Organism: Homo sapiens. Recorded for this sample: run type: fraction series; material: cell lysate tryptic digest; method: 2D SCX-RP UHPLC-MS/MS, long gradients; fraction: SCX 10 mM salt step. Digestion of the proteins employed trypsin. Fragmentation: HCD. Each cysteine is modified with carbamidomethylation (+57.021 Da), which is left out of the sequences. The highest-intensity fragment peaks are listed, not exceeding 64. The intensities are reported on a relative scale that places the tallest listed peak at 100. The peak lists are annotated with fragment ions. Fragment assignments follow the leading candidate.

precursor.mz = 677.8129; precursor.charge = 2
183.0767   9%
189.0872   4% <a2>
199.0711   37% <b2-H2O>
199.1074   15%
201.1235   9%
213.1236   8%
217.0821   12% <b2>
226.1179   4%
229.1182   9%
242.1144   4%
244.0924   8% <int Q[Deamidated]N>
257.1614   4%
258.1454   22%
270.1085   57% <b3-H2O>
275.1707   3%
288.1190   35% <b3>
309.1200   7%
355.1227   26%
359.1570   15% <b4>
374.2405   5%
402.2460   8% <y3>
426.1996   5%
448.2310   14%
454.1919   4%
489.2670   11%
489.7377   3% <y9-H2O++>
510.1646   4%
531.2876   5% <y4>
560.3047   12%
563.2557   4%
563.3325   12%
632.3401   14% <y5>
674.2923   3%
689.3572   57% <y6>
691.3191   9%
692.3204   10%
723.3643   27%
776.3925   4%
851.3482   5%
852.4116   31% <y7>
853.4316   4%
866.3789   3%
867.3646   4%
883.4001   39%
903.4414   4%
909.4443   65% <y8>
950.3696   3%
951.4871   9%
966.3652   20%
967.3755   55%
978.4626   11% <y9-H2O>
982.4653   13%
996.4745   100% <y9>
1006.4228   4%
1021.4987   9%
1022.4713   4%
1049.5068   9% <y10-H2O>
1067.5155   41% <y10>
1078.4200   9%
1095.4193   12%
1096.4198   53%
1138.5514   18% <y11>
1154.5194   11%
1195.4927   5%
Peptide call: DTAASGYGTQ[Deamidated]NIR
Chance of being right: 98%
Elemental formula: C55H87N17O23
Calculated monoisotopic mass: 1353.6161 Da
Organism: Homo sapiens
Order not fixed by the main ion series: D1-T2, N11-R13